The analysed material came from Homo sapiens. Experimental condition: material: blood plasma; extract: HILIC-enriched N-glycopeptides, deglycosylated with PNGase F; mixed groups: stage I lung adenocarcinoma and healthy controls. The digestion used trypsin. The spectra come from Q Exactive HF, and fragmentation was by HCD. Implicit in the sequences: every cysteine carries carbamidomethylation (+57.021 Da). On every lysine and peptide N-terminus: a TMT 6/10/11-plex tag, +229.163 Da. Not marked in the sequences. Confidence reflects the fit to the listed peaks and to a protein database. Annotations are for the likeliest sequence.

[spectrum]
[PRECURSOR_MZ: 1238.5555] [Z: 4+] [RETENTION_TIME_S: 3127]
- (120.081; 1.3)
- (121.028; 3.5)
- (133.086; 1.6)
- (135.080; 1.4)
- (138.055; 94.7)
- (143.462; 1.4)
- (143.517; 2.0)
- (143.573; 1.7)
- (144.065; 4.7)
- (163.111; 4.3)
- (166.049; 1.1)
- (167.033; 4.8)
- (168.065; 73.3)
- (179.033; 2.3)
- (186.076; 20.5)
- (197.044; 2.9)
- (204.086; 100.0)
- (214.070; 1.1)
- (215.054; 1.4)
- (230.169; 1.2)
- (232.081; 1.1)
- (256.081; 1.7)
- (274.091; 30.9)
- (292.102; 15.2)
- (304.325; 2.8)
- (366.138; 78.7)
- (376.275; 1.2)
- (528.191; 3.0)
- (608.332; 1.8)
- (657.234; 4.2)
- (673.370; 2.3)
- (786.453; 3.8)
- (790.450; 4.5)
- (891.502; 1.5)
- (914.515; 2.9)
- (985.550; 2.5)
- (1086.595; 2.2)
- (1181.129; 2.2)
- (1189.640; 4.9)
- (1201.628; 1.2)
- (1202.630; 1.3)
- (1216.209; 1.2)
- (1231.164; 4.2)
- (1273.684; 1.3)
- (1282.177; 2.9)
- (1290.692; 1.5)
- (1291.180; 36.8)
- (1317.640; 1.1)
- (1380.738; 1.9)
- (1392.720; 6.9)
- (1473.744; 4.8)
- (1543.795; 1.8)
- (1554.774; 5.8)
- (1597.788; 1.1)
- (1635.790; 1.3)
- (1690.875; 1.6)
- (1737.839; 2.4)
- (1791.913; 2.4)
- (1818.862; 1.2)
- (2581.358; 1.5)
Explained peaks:
m/z 376.275: y1+
m/z 673.370: b4+
m/z 786.453: b5+
m/z 914.515: b6+
m/z 985.550: b7+
m/z 1086.595: b8+
m/z 1380.738: b10+
m/z 1543.795: b11+
m/z 1690.875: b12+
m/z 1791.913: b13+
m/z 138.055: oxonium HexNAc fragment
m/z 144.065: oxonium HexNAc fragment
m/z 168.065: oxonium HexNAc-2H2O
m/z 186.076: oxonium HexNAc-H2O
m/z 204.086: oxonium HexNAc
m/z 274.091: oxonium NeuAc-H2O
m/z 292.102: oxonium NeuAc
m/z 366.138: oxonium HexHexNAc
m/z 528.191: oxonium Hex2HexNAc
m/z 657.234: oxonium HexHexNAcNeuAc
m/z 1189.640: Y0++
m/z 1291.180: Y1++
m/z 1392.720: Y2++
m/z 1473.744: Y3++
m/z 1554.774: Y4++
m/z 1635.790: Y5++
m/z 2581.358: Y1+
m/z 120.081: imm(F)
m/z 230.169: cleaved tag
Proposed sequence: SVQEIQATFFYFTPNK carrying about 2571 Da of N-glycan of unsettled composition, taking the precursor as the M+2 isotope peak [90%]
Observed mass: 4950.193 Da